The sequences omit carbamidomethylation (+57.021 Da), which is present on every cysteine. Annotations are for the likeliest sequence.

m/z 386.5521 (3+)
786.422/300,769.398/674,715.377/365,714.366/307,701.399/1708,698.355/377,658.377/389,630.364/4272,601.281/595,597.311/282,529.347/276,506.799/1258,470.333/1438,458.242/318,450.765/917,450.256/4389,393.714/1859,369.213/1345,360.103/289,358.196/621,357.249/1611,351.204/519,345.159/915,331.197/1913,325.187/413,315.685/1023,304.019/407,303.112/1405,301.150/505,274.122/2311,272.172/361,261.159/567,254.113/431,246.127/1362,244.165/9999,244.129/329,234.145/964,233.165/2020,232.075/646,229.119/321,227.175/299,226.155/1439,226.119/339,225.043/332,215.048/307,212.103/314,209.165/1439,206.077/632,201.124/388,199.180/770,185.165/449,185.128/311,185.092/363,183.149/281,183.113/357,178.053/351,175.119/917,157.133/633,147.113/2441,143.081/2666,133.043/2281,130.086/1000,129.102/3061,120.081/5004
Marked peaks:
* 129.10 = y1-H2O
* 130.09 = y1-NH3
* 133.04 = immonium C(cam)
* 143.08 = b2
* 147.11 = y1
* 185.09 = b4-NH3²⁺
* 226.16 = y2-H2O
* 244.17 = y2
* 303.11 = internal-AAC
* 315.69 = y5²⁺
* 345.16 = internal-ACL
* 351.20 = y6²⁺
* 357.25 = y3
* 458.24 = internal-ACLL
* 470.33 = y4
* 630.36 = y5
* 701.40 = y6
ID: AADKAACLLPK 99%
Calculated monoisotopic mass: 1156.6274 Da
Precursor mass error: +6.1 ppm
Matched intensity: 48%
Cleavages seen: 7 of 10
Protein: Albumin (ALB, P02768)
Residues: 195-205
Precursor neutral mass: 1156.634 Da
Termini: one end was not made by the enzyme
Residues the ladder does not order: D3-A5

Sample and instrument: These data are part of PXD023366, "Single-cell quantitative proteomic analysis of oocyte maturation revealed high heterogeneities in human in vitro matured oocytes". Taxonomy: Homo sapiens. Single-cell label-free proteomics compared human oocytes at the germinal vesicle (immature) stage with metaphase II oocytes matured in vitro or in vivo, to describe protein changes during maturation and heterogeneity of in vitro matured oocytes. Several oocytes were often taken from the same donor. Sample details: material: oocyte (single cell); time: metaphase II; treatment: in vivo maturation. For digestion, trypsin was used. Run on Q Exactive HF, fragmented with HCD.